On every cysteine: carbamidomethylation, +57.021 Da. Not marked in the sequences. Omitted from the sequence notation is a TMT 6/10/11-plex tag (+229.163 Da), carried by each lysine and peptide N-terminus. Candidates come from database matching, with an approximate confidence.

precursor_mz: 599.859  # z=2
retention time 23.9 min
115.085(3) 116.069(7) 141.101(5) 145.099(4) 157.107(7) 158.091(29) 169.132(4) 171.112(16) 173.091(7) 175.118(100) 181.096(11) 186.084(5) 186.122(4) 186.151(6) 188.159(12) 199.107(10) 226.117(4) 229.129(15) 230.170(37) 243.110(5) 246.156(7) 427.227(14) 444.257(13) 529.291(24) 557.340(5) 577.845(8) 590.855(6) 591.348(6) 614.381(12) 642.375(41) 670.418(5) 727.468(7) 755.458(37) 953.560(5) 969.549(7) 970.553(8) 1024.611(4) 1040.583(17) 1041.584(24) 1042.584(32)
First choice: GGGQLIPTAR
Confidence: 0.99
Modified residues: only the fixed ones | Explained intensity: 74% | Cleavages seen: 5 of 9 | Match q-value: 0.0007 | Source protein: Tr-type G domain-containing protein (HaLaN_22980, A0A6A0A0S6)
Interpreted peaks:
y1: 175.12
b5: 642.38
b6: 755.46
cleaved tag: 230.17
y1-NH3: 158.09
b4: 529.29
int. PT-CO: 171.11
y2-NH3: 229.13
y4-NH3: 427.23
y4: 444.26
a5: 614.38
int. PT-H2O: 181.10
int. PT: 199.11
y1-H2O: 157.11
int. TA: 173.09
a6: 727.47
y2: 246.16
p-NH3++: 591.35
p-H2O++: 590.86
y5: 557.34
b8: 953.56
y6: 670.42
int. GGQ: 243.11
int. TA-CO: 145.10

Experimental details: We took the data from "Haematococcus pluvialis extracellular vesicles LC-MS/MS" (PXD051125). EVs isolated from culture medium; proteins extracted with an exosome protein kit, reduced with DTT, alkylated with iodoacetamide, trypsin digested, C18 desalted, TMT labelled, HPLC fractionated, LC-MS/MS, MaxQuant. Experimental condition: organism: Haematococcus pluvialis; material: extracellular vesicles from culture medium; treatment: high light (350 µmol/m2/s) and sodium acetate (45 mM) stress; extract: exosome protein extraction kit, tryptic peptides; method: TMT labelling, HPLC fractionation, LC-MS/MS. Cleaved with trypsin.